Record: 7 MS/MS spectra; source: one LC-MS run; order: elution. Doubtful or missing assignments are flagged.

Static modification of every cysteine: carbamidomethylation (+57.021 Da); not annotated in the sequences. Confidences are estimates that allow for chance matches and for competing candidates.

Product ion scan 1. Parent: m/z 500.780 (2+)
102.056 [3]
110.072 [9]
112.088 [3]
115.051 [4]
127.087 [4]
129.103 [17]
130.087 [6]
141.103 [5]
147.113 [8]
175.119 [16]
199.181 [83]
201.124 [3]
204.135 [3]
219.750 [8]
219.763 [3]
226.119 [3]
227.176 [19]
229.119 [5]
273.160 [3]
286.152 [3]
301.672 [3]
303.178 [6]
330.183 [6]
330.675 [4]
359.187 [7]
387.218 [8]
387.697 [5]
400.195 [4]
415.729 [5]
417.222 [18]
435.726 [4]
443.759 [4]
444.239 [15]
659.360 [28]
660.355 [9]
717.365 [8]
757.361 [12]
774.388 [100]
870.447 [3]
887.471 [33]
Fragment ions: 112.088: immonium R-NH3, 175.119: y1, 199.181: a2, 201.124: internal LD-CO, 227.176: b2, 229.119: internal LD, 286.152: y2-NH3, 303.178: y2, 330.183: y4²⁺, 387.697: y5²⁺, 400.195: y3-NH3, 417.222: y3, 435.726: y6-NH3²⁺, 444.239: y6²⁺, 659.360: y4, 757.361: y5-NH3, 774.388: y5, 870.447: y6-NH3, 887.471: y6
Peptide candidates:
* ILDK[+114.0429]NQR (0.98)
Backbone bonds with an ion: 6 of 6; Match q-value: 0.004; From protein: Pseudouridylate synthase PUS7L (PUS7L, Q9H0K6)

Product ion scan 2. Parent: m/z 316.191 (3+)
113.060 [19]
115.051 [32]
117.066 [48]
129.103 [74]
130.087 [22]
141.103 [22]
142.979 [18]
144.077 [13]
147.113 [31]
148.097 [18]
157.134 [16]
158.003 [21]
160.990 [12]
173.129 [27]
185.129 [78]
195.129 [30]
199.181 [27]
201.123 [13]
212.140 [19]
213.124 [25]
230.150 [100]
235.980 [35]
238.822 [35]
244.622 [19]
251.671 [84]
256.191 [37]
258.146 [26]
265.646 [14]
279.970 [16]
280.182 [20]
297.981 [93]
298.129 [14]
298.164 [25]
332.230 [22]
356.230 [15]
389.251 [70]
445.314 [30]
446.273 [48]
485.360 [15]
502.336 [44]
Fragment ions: nothing assigned
Peptide candidates: no reliable match

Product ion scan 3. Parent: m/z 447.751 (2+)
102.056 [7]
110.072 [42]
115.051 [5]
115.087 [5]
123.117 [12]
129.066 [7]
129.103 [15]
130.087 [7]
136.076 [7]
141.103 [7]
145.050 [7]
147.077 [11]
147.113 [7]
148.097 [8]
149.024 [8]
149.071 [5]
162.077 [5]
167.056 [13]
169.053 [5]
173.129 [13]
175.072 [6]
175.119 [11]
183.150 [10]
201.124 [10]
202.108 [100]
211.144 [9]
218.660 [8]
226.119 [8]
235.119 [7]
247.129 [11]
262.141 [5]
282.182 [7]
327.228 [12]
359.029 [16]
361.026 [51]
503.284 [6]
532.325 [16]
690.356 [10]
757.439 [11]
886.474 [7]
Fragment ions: 110.072: immonium H, 175.119: y1, 235.119: b2, 532.325: y4, 757.439: y6
Peptide candidates:
* HPQPFLR (0.65)

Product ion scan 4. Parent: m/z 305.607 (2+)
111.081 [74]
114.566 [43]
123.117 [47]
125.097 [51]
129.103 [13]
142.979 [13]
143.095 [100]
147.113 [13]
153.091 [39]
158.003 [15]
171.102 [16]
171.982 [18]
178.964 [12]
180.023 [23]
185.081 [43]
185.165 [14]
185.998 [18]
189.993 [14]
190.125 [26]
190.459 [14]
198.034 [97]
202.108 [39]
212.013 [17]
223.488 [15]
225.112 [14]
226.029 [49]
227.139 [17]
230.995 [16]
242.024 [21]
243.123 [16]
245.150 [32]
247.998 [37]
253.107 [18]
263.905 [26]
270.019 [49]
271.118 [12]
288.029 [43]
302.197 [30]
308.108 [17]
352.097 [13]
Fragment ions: nothing assigned
Peptide candidates: no confident match

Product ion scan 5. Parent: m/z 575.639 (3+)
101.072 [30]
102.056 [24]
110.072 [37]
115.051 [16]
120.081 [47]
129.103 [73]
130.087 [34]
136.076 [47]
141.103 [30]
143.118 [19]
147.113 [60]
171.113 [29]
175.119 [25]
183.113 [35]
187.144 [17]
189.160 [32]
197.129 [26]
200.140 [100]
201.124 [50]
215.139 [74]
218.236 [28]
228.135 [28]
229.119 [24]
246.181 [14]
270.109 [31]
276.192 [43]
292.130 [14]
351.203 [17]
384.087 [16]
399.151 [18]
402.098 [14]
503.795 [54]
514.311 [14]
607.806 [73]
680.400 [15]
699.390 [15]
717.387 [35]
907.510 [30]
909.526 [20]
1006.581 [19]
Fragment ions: 101.072: immonium Q, 102.056: immonium E, 120.081: immonium F, 175.119: y1, 201.124: a2, 229.119: b2, 292.130: internal GSF, 503.795: y8²⁺, 514.311: y3, 699.390: y5, 909.526: y7, 1006.581: y8
Peptide candidates:
* VEGSFAQPPLNAPK[+114.0429]R (0.80)

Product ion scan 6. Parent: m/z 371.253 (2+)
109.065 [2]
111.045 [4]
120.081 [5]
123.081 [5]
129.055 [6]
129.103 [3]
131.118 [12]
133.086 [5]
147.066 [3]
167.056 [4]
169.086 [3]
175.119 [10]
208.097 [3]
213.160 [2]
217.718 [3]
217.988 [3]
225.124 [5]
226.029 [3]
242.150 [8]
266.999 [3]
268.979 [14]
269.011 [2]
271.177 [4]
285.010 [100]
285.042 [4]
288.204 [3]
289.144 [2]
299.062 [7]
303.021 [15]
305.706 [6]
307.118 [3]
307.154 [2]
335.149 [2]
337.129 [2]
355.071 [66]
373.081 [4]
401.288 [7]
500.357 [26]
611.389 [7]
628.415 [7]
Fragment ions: 175.119: y1, 242.150: b3, 271.177: y2-NH3, 288.204: y2, 401.288: y3, 500.357: y4, 611.389: y6-NH3, 628.415: y6
Peptide candidates:
* LGAVILR (0.85)
Backbone bonds with an ion: 5 of 6; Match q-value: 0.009; From protein: Polycystin-1 (PKD1, P98161)

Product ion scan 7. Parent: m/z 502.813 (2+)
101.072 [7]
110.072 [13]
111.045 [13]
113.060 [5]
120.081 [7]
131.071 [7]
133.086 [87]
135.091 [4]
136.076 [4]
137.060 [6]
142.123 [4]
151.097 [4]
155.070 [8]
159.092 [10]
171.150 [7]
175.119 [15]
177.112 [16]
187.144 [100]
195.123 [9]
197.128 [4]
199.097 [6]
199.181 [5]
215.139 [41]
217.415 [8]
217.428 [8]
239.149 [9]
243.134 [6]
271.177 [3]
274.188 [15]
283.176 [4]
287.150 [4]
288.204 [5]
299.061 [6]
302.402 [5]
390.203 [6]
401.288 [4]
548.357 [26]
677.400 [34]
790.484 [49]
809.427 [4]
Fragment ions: 120.081: immonium F, 175.119: y1, 187.144: a2, 197.128: b2-H2O, 215.139: b2, 243.134: internal IE, 271.177: y2-NH3, 288.204: y2, 390.203: internal IEF, 401.288: y3, 548.357: y4, 677.400: y5, 790.484: y6
Peptide candidates:
* TLIEFLLR (0.95)
Backbone bonds with an ion: 6 of 7; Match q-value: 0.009; From protein: Cytosol aminopeptidase (LAP3, P28838)

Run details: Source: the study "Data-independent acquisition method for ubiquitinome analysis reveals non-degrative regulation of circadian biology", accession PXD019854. Species sampled: Homo sapiens. The sample: strain: U2OS; material: cells; treatment: MG132 (proteasome inhibitor); dose: 10 µM; time: 4 h; medium: DMEM with 10% fetal bovine serum; extract: diGly (K-ε-GG) antibody enrichment; fraction: pool P1. Digested with trypsin. Instrument: Q Exactive (fragmentation by HCD).